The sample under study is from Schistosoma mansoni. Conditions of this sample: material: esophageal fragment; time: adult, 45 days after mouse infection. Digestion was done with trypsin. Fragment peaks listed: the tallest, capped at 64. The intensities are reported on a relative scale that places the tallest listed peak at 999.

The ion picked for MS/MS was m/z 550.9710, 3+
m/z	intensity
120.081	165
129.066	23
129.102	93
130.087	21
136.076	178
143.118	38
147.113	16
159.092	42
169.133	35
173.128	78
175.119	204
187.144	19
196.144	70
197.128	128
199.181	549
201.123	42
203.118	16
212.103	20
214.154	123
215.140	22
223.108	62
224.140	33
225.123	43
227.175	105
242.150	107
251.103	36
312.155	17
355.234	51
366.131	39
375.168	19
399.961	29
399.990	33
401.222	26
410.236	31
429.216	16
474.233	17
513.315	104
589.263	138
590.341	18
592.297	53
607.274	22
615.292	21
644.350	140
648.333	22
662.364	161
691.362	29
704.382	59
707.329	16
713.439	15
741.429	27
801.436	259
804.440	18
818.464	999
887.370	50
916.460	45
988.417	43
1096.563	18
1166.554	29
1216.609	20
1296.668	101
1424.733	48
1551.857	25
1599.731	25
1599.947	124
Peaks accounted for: y1 (175.119); y6 (818.464); y8 (1096.563); y9^2 (592.297); y10 (1296.668); y11 (1424.733); b2 (227.175); b3 (355.234); y4-17 (590.341); y5-17 (704.382); y6-17 (801.436); y6-17^2 (401.222); y7-17 (916.460); y9-17 (1166.554); a2 (199.181); int. LS-28 (173.128); int. LS (201.123); int. PN (212.103); int. IQ-28 (214.154); int. SY-28 (223.108); int. IQ (242.150); int. SY (251.103); int. SYD (366.131); int. PNY (375.168); int. PNYLR (644.350); imm Y (136.076)
ID: LIQLSYDPNYLRR - near certain
Precursor mass error: +1.3 ppm | Share of listed intensity explained: 66% | Source protein: Serine/threonine protein phosphatase 2a regulatory subunit A, putative (G4LUR0) | Protein positions: 487-499 | Protein's organism: Schistosoma mansoni | Observed mass: 1649.891 Da